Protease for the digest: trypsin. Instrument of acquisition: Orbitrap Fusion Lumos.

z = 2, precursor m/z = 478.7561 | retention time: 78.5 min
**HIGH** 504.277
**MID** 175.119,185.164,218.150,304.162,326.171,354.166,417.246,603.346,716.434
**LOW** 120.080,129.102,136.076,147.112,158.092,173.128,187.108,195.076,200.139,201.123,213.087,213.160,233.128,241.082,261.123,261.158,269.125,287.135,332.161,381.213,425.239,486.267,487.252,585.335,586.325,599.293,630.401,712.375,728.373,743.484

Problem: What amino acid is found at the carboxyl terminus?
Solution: Arginine, written R.

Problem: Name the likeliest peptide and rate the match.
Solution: [Gln->pyro-Glu]-QELVSLER (almost certain)

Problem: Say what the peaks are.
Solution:
175.119: y1
304.162: y2
417.246: y3
504.277: y4
603.346: y5
716.434: y6
241.082: b2
354.166: b3
158.092: y1-NH3
287.135: y2-NH3
486.267: y4-H2O
487.252: y4-NH3
585.335: y5-H2O
586.325: y5-NH3
213.087: a2
326.171: a3
173.128: SL-CO internal
185.164: LV-CO internal
187.108: VS internal
201.123: SL internal
213.160: LV internal

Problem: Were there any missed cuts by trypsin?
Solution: Zero missed sites.